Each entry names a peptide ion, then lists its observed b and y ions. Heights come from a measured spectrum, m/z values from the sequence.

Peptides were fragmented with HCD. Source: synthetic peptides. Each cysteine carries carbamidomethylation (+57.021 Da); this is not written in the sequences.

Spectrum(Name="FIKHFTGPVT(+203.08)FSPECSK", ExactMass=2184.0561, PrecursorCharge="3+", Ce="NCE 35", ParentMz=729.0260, masses=[147.11,234.14,261.16,394.18,464.76,514.29,523.22,526.31,620.27,673.38,707.30,774.43,831.45,854.37,1027.57], heights=[13.00,9.00,5.00,33.01,3.00,5.00,10.00,5.00,100.00,18.01,48.00,4.00,14.00,28.00,4.00], annotation=["y1","y2","b2","y3","b8(2+)","b9(2+)","y4","b4","y5","b5","y6","b6","b7","y7","b9"])

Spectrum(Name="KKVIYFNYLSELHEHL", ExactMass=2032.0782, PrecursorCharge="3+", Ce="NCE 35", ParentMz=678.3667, masses=[129.10,132.10,257.20,269.16,324.68,356.27,398.20,432.71,447.27,469.35,489.26,528.80,535.26,570.79,632.41,648.35,701.34,777.39,779.48,864.42,893.52,977.51,1056.59,1140.57,1254.61,1401.68], heights=[74.02,12.00,16.00,56.98,4.00,15.00,20.00,13.00,9.00,16.00,10.00,4.00,43.99,5.00,18.01,27.00,4.00,22.00,11.00,100.00,32.01,33.01,20.00,13.00,6.00,3.00], annotation=["b2(2+)","y1","b2","y2","y5(2+)","b3","y3","y7(2+)","b7(2+)","b4","y8(2+)","b8(2+)","y4","y9(2+)","b5","y5","y11(2+)","y6","b6","y7","b7","y8","b8","y9","y10","y11"])

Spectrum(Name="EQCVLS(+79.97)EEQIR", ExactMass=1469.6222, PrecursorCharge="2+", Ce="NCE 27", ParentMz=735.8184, masses=[175.12,258.11,288.20,416.26,418.14,545.30,607.27,674.35,841.35,954.43,1053.50,1213.53], heights=[49.00,34.01,37.99,28.00,35.01,26.00,30.00,45.00,100.00,64.99,33.01,35.01], annotation=["y1","b2","y2","y3","b3","y4","y9(2+)","y5","y6","y7","y8","y9"])

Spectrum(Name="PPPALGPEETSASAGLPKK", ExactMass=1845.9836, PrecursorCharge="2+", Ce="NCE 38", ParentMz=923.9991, masses=[147.11,195.11,275.21,363.20,372.26,476.29,485.34,533.31,542.37,613.40,657.85,686.36,700.44,771.47,826.95,858.50,875.47,888.45,959.55,989.49,1076.53,1088.59,1147.56,1217.64,1314.69,1362.65,1371.71,1475.74,1484.80,1555.83,1652.89], heights=[14.00,18.99,18.01,23.00,100.00,18.01,3.00,9.00,13.00,7.00,7.00,2.00,10.00,5.00,13.00,6.00,58.98,6.00,9.00,2.00,2.00,9.00,2.00,2.00,17.00,4.00,22.00,5.00,7.00,2.00,8.00], annotation=["y1","b2","y2","b4","y3","b5","y4","b6","y5","y6","y13(2+)","y14(2+)","y7","y8","y17(2+)","y9","y18(2+)","b9","y10","b10","b11","y11","b12","y12","y13","b15","y14","b16","y15","y16","y17"])

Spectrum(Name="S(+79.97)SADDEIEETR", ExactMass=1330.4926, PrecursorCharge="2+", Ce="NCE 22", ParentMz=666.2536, masses=[175.12,255.04,276.17,326.07,405.21,441.10,534.25,539.24,556.13,647.34,685.17,776.38,798.26,891.41,1006.43,1077.47,1164.50], heights=[10.00,11.00,25.00,18.99,37.99,8.00,91.02,11.00,3.00,68.02,6.00,35.01,4.00,48.00,100.00,18.01,3.00], annotation=["y1","b2","y2","b3","y3","b4","y4","y9(2+)","b5","y5","b6","y6","b7","y7","y8","y9","y10"])

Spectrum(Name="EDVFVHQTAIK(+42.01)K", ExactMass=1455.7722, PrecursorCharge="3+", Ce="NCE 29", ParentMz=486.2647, masses=[147.11,245.08,317.22,430.30,434.26,483.79,501.34,557.32,602.39,606.86,664.37,730.45,867.50,966.57], heights=[15.00,11.00,24.00,14.00,100.00,54.00,11.00,91.99,22.00,20.00,10.00,30.00,18.01,5.00], annotation=["y1","b2","y2","y3","y7(2+)","y8(2+)","y4","y9(2+)","y5","y10(2+)","y11(2+)","y6","y7","y8"])

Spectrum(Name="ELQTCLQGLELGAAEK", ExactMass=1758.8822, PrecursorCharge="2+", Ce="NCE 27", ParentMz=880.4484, masses=[147.11,243.13,347.19,371.19,472.24,475.25,588.34,717.38,759.39,830.46,887.48,1015.54,1128.63,1288.66,1389.70,1517.76], heights=[12.00,9.00,18.99,17.00,8.00,40.99,21.00,24.00,17.00,15.00,100.00,54.98,50.98,47.00,62.99,11.00], annotation=["y1","b2","y3","b3","b4","y5","y6","y7","y14(2+)","y8","y9","y10","y11","y12","y13","y14"])

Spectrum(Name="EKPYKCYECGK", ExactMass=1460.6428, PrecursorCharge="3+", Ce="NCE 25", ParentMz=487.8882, masses=[364.16,408.65,472.70,493.21,554.23,602.76,656.27,816.30,944.40], heights=[2.00,3.00,4.00,2.00,3.00,100.00,3.00,3.00,2.00], annotation=["y3","y6(2+)","y7(2+)","y4","y8(2+)","y9(2+)","y5","y6","y7"])

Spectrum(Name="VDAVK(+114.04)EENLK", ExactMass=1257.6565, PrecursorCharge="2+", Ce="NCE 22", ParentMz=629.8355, masses=[147.11,215.10,260.20,286.14,374.24,385.21,437.74,487.27,522.79,580.30,627.35,632.33,874.46,885.43,973.53,1044.57,1112.56,1159.60], heights=[23.00,24.00,7.00,38.99,10.00,26.00,7.00,26.00,100.00,39.99,21.00,41.99,97.02,10.00,26.00,24.00,21.00,10.00], annotation=["y1","b2","y2","b3","y3","b4","y6(2+)","y7(2+)","y8(2+)","y9(2+)","b5","y5","y6","b7","y7","y8","b9","y9"])

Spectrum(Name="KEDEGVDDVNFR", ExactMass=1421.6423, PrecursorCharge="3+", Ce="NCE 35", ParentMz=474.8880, masses=[175.12,258.14,280.12,322.19,373.17,436.23,502.21,535.30,559.24,650.33,658.30,765.35,773.33,888.36], heights=[35.01,5.00,1.00,22.00,14.00,100.00,10.00,52.00,52.00,40.99,18.01,50.98,10.00,22.00], annotation=["y1","b2","b5(2+)","y2","b3","y3","b4","y4","b5","y5","b6","y6","b7","b8"])